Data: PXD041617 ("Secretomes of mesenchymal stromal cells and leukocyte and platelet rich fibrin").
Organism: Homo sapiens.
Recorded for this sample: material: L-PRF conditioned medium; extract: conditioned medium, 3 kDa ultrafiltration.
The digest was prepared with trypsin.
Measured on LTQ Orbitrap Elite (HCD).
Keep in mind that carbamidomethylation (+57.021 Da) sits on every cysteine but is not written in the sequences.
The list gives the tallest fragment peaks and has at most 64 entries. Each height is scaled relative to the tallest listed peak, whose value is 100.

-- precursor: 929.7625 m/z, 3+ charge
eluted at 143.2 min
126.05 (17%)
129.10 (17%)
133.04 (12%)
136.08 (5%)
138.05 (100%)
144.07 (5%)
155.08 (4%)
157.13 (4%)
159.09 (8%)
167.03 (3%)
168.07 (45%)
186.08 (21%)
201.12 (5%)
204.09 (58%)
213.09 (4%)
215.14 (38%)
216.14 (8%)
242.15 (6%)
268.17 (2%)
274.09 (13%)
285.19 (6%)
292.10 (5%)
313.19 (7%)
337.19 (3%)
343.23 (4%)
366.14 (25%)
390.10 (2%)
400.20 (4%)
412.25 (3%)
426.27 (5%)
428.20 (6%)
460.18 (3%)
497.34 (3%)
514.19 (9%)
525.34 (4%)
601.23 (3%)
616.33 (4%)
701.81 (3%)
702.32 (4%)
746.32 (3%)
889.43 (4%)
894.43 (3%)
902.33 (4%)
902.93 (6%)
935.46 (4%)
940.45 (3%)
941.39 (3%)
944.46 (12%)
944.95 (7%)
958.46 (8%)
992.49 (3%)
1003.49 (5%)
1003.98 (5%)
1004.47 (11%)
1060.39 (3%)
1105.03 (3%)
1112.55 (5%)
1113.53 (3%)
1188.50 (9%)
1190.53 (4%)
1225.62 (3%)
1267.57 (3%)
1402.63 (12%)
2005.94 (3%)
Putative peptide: ALGALVDSCAPGLCPDWDSWDASKPV
Confidence: 99%
Modified residues: only the fixed ones; Molecular formula: C122H183N31O40S2; Theoretical neutral mass: 2786.2680 Da; Explained intensity: 30%; From protein: Filamin-A (FLNA, P21333); Species: Homo sapiens; Specificity: one end was not made by the enzyme; Residues whose order the peaks leave open: A1-G3, D7-A10, P11-G12, P15-D16, S19-W20, D21-S23, P25-V26
Peak assignments: y2 (215.14) | y3 (343.23) | y6 (616.33) | y8 (889.43) | y9 (1004.47) | y10 (1190.53) | y12 (1402.63) | y12^2+ (701.81) | b3 (242.15) | b4 (313.19) | b5 (426.27) | b6 (525.34) | b10 (958.46) | b12 (1112.55) | b13 (1225.62) | y4-H2O (412.25) | b10-H2O (940.45) | a2 (157.13) | a4 (285.19) | a6 (497.34) | internal PGL (268.17) | internal PGLC (428.20) | internal SWDA (460.18) | internal PDWD (514.19) | internal PDWDS (601.23) | immonium C(cam) (133.04) | immonium W (159.09) | y12^2+ M+1 (702.32)